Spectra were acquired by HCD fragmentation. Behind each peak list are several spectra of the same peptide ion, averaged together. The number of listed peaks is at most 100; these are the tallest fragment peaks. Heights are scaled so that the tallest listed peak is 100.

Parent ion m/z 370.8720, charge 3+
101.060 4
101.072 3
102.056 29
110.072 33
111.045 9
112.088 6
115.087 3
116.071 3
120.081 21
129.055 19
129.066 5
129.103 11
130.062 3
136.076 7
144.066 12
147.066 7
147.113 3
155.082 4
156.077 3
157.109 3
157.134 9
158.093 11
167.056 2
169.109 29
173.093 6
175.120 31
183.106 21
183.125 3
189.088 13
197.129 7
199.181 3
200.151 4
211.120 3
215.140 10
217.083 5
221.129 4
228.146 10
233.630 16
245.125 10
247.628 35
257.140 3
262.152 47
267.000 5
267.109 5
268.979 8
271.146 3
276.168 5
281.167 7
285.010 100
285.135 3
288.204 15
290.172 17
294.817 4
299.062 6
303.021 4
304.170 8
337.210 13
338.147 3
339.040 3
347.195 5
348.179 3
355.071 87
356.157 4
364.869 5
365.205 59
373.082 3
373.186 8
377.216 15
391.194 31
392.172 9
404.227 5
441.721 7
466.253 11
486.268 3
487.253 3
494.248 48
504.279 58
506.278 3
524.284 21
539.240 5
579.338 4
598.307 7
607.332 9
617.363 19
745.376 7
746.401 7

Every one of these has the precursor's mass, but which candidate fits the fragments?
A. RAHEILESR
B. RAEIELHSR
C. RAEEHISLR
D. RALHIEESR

A
b and y ions matched to peaks: 13 for A, 3 for B, 3 for C and 4 for D.

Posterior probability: 99%
Peak annotations: 175.120 y1, 262.152 y2, 391.194 y3, 504.279 y4, 617.363 y5, 746.401 y6, 228.146 b2, 365.205 b3, 183.106 b3(2+), 494.248 b4, 247.628 b4(2+), 607.332 b5, 304.170 b5(2+), 157.109 y1-H2O, 158.093 y1-NH3, 245.125 y2-NH3, 373.186 y3-H2O, 486.268 y4-H2O, 487.253 y4-NH3, 211.120 b2-NH3, 347.195 b3-H2O, 348.179 b3-NH3, 200.151 a2, 337.210 a3, 466.253 a4, 579.338 a5, 364.869 p-H2O(3+), 189.088 int(ES-CO), 217.083 int(ES), 267.109 int(HE), 338.147 int(AHE), 102.056 imm E, 110.072 imm H, 112.088 imm R-NH3